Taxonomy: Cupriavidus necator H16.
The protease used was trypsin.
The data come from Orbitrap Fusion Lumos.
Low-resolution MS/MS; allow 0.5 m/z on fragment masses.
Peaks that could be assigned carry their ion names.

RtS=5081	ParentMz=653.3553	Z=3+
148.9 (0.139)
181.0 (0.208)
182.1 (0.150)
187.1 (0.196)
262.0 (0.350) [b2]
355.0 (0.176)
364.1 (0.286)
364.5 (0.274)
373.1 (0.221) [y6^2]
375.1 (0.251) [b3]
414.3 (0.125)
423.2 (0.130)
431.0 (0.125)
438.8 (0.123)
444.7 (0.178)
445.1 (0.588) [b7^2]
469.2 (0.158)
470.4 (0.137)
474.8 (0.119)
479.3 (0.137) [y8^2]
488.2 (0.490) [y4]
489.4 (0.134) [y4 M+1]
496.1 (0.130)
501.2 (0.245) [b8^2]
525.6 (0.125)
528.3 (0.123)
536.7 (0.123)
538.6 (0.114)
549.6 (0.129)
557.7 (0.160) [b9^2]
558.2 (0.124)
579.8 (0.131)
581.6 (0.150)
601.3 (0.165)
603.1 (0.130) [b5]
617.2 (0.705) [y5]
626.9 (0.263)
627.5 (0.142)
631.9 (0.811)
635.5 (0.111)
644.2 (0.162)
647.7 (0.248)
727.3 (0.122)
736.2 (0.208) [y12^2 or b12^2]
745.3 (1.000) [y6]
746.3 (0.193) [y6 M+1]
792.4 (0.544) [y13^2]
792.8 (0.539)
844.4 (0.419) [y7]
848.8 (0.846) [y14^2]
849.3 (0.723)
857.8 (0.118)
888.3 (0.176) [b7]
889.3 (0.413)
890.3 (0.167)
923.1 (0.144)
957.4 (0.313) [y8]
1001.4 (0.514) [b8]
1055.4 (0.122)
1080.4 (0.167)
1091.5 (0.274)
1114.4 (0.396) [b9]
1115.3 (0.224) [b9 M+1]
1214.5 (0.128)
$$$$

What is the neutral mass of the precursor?
1957.044 Da, found by subtracting 1.00728 from the m/z and multiplying the difference by 3.

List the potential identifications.
NM(ox)LIDRELLVQEANKR
Reliability: firm
Alternative assignments: none close